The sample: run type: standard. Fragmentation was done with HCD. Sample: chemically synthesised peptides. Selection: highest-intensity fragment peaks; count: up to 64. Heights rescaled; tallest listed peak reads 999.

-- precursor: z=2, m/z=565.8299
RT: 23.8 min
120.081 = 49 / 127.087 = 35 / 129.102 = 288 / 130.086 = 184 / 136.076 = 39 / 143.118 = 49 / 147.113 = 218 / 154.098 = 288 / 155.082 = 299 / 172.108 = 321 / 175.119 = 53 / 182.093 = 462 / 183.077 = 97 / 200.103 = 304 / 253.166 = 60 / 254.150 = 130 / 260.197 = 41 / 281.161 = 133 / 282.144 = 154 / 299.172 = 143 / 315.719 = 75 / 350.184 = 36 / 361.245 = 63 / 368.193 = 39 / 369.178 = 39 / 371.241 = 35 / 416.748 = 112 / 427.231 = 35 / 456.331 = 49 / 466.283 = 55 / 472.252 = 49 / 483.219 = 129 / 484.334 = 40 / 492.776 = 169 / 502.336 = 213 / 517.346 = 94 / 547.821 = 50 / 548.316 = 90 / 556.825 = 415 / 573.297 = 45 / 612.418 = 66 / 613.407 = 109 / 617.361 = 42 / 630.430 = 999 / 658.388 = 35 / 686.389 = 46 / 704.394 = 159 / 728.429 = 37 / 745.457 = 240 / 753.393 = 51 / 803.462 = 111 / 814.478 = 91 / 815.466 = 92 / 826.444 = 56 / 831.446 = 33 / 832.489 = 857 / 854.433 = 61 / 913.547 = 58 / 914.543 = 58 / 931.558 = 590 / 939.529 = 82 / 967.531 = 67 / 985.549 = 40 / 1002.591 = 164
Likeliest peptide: QAVSDLRTLK - firm, 99%
Intensity explained: 76% | Backbone bonds with an ion: 9 of 9
Assigned peaks:
129.102,y1-18
130.086,y1-17
147.113,y1
172.108,a2
182.093,b2-18
183.077,b2-17
200.103,b2
260.197,y2
281.161,b3-18
282.144,b3-17
299.172,b3
315.719,y5^2
361.245,y3
368.193,b4-18
369.178,b4-17
371.241,int LRT
416.748,y7^2
427.231,b8-18^2
466.283,y8^2
472.252,int SDLR
483.219,b5-18
492.776,b9^2
517.346,y4
556.825,precursor-18^2
612.418,y5-18
613.407,y5-17
630.430,y5
728.429,y6-17
745.457,y6
753.393,b7-17
814.478,y7-18
815.466,y7-17
832.489,y7
854.433,b8-17
913.547,y8-18
914.543,y8-18 M+1
931.558,y8
1002.591,y9